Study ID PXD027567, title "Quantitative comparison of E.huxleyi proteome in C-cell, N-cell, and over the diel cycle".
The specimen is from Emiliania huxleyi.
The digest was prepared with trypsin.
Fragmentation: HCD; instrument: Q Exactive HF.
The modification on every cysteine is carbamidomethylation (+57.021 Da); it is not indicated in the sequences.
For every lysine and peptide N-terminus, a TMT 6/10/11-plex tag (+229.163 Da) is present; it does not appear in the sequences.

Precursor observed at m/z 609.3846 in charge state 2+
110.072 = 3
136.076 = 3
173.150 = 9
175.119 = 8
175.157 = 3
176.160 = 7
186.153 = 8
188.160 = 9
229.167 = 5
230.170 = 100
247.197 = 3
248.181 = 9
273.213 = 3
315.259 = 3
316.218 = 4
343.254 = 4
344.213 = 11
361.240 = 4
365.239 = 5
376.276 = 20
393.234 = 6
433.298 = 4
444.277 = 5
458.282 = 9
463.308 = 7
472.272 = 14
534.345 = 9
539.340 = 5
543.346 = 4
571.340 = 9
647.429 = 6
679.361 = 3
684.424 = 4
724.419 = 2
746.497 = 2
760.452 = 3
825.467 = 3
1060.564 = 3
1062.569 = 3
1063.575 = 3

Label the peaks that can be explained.
230.17 = intact tag, 316.22 = a1, 344.21 = b1, 365.24 = y5-NH3^2+, 376.28 = y1, 444.28 = a2, 463.31 = y2, 472.27 = b2, 534.35 = y3, 543.35 = a3, 571.34 = b3, 647.43 = y4, 684.42 = b4, 746.50 = y5, 825.47 = b6-NH3

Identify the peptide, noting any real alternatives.
  NQVIASK (prob. 99%)

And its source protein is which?
Adaptor protein complex 2 subunit mu (AP2M, A0A0M4IR32), residues 34 to 40.